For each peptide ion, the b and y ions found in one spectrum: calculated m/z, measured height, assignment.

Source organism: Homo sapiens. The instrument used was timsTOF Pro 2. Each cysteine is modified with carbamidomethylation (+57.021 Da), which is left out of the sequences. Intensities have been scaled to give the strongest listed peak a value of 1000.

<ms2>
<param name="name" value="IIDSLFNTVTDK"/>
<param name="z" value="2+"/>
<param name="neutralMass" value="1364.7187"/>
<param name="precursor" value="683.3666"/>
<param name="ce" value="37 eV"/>
<mass_to_charge>227.175 342.202 363.187 429.234 462.256 542.318 563.304 677.346 689.387 824.415 904.477 937.499 1024.531 1139.558 1252.642</mass_to_charge>
<y>238 151 290 97 103 151 171 208 177 897 190 62 466 1000 141</y>
<assignment>"b2" "b3" "y3" "b4" "y4" "b5" "y5" "y6" "b6" "y7" "b8" "y8" "y9" "y10" "y11"</assignment>
</ms2>

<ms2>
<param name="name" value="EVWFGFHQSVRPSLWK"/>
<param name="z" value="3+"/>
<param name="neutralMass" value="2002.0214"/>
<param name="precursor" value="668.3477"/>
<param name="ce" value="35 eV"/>
<mass_to_charge>619.344 630.361 721.389 794.923 835.926 887.962 903.415 1100.621 1384.748</mass_to_charge>
<y>854 583 531 740 698 656 1000 583 302</y>
<assignment>"y10 2+" "y5" "y12 2+" "y13 2+" "b14 2+" "y14 2+" "b7" "y9" "y11"</assignment>
</ms2>

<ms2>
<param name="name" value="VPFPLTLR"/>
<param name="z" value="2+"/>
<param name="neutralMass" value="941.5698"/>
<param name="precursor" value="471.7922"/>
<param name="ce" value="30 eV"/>
<mass_to_charge>288.203 344.197 389.251 502.335 554.334 599.388 746.456 843.509</mass_to_charge>
<y>146 236 136 330 91 1000 431 482</y>
<assignment>"y2" "b3" "y3" "y4" "b5" "y5" "y6" "y7"</assignment>
</ms2>

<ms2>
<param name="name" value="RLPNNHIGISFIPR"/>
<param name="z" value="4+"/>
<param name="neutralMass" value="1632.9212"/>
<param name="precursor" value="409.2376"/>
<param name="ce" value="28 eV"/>
<mass_to_charge>272.172 366.699 385.256 423.241 451.751 595.331 619.356 732.390 902.495 1015.580</mass_to_charge>
<y>1000 436 450 886 700 750 493 543 514 150</y>
<assignment>"y2" "b6 2+" "y3" "b7 2+" "b8 2+" "b5" "y5" "b6" "b8" "b9"</assignment>
</ms2>

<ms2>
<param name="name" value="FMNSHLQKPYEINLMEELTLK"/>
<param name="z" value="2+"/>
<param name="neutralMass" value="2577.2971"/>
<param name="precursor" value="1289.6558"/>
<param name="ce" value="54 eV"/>
<mass_to_charge>361.245 393.159 474.329 617.250 730.334 986.488</mass_to_charge>
<y>116 1000 849 604 756 477</y>
<assignment>"y3" "b3" "y4" "b5" "b6" "b8"</assignment>
</ms2>